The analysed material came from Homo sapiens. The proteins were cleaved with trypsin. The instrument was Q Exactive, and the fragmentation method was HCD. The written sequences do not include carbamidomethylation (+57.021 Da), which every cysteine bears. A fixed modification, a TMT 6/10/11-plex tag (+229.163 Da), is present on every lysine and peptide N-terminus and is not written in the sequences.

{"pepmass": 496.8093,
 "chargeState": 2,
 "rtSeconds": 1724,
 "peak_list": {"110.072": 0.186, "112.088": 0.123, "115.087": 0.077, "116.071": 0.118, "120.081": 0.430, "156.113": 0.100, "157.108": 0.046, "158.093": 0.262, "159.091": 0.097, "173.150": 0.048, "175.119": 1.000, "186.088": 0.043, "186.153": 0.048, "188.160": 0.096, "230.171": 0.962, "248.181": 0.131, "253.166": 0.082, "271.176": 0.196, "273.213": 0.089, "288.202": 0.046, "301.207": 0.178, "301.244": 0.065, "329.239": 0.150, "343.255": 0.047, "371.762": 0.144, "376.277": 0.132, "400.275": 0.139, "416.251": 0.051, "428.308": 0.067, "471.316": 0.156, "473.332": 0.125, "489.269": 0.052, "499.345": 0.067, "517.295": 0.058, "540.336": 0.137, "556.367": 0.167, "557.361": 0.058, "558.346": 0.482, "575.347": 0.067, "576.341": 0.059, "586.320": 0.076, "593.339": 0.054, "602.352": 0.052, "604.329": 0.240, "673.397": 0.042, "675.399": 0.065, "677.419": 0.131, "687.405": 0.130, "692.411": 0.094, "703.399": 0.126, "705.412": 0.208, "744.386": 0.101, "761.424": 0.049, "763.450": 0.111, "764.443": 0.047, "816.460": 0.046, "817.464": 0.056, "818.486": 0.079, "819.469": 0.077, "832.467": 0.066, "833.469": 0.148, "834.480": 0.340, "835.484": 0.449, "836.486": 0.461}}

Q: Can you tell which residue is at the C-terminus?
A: R, that is, arginine.

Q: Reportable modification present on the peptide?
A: Modifications to report: none.

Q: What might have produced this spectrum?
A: AVASFLR, 95%

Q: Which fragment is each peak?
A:
mz,ion
112.088,R-NH3 immonium
120.081,F immonium
157.108,y1-H2O
158.093,y1-NH3
175.119,y1
230.171,intact tag
271.176,y2-NH3
273.213,a1
288.202,y2
301.207,b1
400.275,b2
471.316,b3
540.336,b4-H2O
558.346,b4
593.339,y5
677.419,a5
687.405,b5-H2O
692.411,y6
705.412,b5
818.486,b6

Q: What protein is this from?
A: Carboxypeptidase B2 (CPB2, Q96IY4), residues 291 to 297.

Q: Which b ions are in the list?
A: b1, b2, b3, b4, b5 and b6.

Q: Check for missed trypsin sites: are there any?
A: No site was missed.

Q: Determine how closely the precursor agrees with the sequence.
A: With a calculated m/z of 496.8082, the error comes to +2.3 ppm.